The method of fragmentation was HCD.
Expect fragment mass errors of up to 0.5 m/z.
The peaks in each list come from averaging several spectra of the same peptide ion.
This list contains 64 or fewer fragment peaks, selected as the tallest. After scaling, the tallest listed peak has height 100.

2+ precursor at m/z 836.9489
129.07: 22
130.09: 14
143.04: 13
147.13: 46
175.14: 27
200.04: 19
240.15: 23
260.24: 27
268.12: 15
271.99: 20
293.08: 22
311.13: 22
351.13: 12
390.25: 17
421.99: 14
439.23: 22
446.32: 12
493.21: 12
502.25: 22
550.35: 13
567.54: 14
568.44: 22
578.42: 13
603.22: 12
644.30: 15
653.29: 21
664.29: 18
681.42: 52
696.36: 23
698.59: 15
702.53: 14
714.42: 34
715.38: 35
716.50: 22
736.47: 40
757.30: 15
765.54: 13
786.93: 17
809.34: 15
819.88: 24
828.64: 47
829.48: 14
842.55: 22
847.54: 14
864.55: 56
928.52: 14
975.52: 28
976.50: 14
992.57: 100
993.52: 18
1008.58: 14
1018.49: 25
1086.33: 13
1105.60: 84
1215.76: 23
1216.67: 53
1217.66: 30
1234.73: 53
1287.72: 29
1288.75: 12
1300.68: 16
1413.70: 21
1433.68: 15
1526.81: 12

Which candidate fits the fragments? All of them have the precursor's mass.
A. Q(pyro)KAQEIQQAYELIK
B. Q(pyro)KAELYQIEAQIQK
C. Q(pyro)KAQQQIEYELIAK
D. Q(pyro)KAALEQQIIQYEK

The answer is A. Totals of matched b and y ions: 19 for A, 9 for B, 11 for C and 10 for D.

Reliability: 0.99
Marked peaks: 129.07 (y1-H2O), 147.13 (y1), 240.15 (b2), 260.24 (y2), 311.13 (b3), 439.23 (b4), 502.25 (y4), 550.35 (b5-H2O), 568.44 (b5), 664.29 (b6-NH3), 681.42 (b6), 736.47 (y6), 809.34 (b7), 864.55 (y7), 975.52 (y8-NH3), 976.50 (y8-NH3 iso1), 992.57 (y8), 993.52 (y8 iso1), 1008.58 (b9), 1105.60 (y9), 1234.73 (y10), 1300.68 (b11), 1413.70 (b12), 1433.68 (y12), 1526.81 (b13)